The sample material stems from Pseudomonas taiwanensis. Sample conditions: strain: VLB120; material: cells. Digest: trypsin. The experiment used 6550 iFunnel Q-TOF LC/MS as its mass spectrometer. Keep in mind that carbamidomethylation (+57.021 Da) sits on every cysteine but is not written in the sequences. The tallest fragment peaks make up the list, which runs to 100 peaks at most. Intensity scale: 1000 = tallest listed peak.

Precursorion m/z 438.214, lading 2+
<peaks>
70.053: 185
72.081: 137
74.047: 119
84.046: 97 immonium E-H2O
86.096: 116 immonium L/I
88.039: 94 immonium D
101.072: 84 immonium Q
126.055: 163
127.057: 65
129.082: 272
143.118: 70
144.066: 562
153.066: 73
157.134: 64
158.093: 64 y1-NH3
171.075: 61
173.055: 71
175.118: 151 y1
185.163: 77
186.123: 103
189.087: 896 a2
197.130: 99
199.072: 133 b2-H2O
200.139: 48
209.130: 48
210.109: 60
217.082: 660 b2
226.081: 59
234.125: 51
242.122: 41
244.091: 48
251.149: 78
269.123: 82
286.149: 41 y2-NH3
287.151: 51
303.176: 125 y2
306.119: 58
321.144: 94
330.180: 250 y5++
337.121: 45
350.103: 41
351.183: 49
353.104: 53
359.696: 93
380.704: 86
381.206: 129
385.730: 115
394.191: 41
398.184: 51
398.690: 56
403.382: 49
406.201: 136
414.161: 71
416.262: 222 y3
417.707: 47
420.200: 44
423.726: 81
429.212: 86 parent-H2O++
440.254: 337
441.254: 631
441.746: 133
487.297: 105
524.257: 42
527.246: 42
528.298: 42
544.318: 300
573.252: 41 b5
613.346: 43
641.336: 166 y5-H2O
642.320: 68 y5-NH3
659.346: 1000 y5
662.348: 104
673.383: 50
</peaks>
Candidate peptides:
1) SEQDLQR 98%
Modified residues: none
Theoretical neutral mass: 874.4145 Da
Intensity explained: 42%
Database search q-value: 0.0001